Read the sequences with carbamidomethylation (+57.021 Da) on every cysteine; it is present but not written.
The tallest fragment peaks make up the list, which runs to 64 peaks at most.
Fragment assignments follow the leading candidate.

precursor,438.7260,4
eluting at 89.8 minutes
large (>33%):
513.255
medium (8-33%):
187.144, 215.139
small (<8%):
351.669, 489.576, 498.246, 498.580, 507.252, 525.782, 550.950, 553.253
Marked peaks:
ion	m/z
a2+	187.144
b2+	215.139
y5++	351.669
y12+++	489.576
y13+++	513.255
b10++	525.782
y14+++	550.950
Peptide call: TLATQLHGIDDHFQR
Probability: 65%
Other possibilities: something else, probability 35%

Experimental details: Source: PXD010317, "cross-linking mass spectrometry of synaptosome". Sample organism: Mus musculus. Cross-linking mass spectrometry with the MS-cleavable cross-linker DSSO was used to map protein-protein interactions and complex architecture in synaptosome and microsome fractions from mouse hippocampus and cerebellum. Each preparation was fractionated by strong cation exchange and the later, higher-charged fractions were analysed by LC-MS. Sample conditions: run type: fraction series; strain: C57BL/6; material: hippocampus; extract: synaptosome fraction; treatment: DSSO cross-linking; fraction: SCX fraction 19. For digestion, trypsin was used. Instrument: LTQ Orbitrap Elite (fragmentation by CID).